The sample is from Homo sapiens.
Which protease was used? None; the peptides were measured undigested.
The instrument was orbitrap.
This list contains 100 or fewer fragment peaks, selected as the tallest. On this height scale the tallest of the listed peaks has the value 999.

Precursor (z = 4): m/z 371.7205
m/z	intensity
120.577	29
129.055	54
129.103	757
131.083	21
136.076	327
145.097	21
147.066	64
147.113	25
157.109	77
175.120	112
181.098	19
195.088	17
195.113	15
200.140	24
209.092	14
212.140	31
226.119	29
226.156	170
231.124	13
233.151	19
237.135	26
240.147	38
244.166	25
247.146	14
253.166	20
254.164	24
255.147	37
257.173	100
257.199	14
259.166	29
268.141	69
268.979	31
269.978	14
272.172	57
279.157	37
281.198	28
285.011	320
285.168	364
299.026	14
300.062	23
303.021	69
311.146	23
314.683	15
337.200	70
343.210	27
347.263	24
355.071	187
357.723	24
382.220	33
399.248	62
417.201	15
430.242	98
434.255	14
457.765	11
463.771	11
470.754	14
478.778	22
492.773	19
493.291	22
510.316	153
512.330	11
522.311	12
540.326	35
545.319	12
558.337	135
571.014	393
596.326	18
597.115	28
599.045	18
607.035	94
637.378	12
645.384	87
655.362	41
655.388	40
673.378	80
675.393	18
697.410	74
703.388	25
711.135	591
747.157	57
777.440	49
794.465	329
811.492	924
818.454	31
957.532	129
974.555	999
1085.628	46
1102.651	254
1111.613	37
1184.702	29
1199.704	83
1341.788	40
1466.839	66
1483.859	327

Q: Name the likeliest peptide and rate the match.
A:
#1 RQPKYPRKSAPR (confidence 99%)

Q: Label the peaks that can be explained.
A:
ion	m/z
immonium Y	136.076
y1-H2O	157.109
y1	175.120
QP internal	226.119
PK internal	226.156
b4-NH3²⁺	247.146
y2-H2O	254.164
y2-NH3	255.147
a2	257.173
b2-NH3	268.141
y2	272.172
b2	285.168
y3	343.210
y6²⁺	357.723
b3	382.220
y4	430.242
b7²⁺	463.771
y8-H2O²⁺	478.778
b4-NH3	493.291
b4	510.316
y5-H2O	540.326
KYPR internal	545.319
y5	558.337
PRKSAP internal	637.378
a5	645.384
b5	673.378
y6-NH3	697.410
y7-NH3	794.465
y7	811.492
y8-NH3	957.532
y8	974.555
y9-NH3	1085.628
y9	1102.651
y10	1199.704
precursor	1483.859

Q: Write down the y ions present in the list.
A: y1, y2, y3, y4, y5, y6, y7, y8, y9 and y10.

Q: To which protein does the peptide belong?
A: Large ribosomal subunit protein uL23 (RPL23A, P62750), residues 56 to 67.

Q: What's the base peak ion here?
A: m/z 974.555: y8, the last 8 residues (YPRKSAPR), charge 1+.